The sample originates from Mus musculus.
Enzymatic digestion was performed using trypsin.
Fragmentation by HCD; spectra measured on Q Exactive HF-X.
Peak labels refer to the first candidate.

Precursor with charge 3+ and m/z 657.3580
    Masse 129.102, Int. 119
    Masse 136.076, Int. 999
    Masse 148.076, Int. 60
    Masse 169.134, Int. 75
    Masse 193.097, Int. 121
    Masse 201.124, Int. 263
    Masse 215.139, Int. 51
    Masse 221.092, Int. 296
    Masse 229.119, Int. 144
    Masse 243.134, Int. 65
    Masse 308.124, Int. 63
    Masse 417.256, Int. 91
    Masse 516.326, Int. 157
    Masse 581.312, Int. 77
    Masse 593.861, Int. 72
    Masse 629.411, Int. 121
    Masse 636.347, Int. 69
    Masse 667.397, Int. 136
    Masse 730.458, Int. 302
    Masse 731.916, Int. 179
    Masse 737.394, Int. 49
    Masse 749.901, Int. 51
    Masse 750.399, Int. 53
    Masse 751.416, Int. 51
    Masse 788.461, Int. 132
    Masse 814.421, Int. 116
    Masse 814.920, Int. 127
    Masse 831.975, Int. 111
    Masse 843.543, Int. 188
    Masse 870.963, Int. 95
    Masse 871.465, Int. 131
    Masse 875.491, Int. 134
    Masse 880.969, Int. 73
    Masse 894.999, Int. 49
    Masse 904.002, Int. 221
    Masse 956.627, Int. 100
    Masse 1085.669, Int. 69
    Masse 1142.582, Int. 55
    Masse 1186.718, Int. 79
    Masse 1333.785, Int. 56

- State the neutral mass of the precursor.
  (m/z − 1.00728) × 3 = 1969.052 Da.

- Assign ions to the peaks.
  417.256 [y3 +NRK] | 516.326 [y4 +V] | 629.411 [y5 +L] | 730.458 [y6 +T] | 843.543 [y7 +L] | 956.627 [y8 +L] | 1085.669 [y9 +E] | 1186.718 [y10 +T] | 593.861 [y10++] | 1333.785 [y11 +F] | 667.397 [y11++] | 731.916 [y12++ +E] | 788.461 [y13++ +L] | 831.975 [y14++ +S] | 875.491 [y15++ +S] | 904.002 [y16++ +G] | 221.092 [b2 +YG] | 308.124 [b3 +S] | 129.102 [y1-H2O] | 894.999 [y16-H2O++] | 193.097 [a2] | 201.124 [int SL] | 215.139 [int LT] | 243.134 [int LE] | 136.076 [Imm-Y]

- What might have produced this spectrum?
  YGSSLEFTELLTLVNRK (99%)